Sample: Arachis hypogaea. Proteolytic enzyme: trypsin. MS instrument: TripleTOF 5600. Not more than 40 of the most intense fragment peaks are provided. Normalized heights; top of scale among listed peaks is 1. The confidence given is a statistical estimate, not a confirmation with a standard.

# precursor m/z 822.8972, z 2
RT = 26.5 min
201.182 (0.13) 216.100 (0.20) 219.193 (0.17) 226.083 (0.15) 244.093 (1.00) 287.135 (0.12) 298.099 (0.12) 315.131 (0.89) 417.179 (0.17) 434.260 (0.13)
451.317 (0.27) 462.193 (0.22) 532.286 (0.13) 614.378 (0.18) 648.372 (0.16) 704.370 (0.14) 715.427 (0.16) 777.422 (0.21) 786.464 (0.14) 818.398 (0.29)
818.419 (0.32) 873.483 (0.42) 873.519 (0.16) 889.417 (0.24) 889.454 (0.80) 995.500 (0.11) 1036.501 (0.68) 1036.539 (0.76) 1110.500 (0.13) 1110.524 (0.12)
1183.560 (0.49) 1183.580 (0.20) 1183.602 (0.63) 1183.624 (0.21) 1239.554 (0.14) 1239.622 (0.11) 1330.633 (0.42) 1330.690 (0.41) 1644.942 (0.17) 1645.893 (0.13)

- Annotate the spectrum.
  {"216.100": "a2", "226.083": "b2-18", "244.093": "b2", "287.135": "a3", "298.099": "b3-17", "315.131": "b3", "462.193": "b4", "532.286": "y5", "704.370": "y7", "818.419": "y8", "889.454": "y9", "1036.501": "y10", "1183.580": "y11", "1330.633": "y12"}

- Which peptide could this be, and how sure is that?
  NEAFFFANTAAQASR, 99%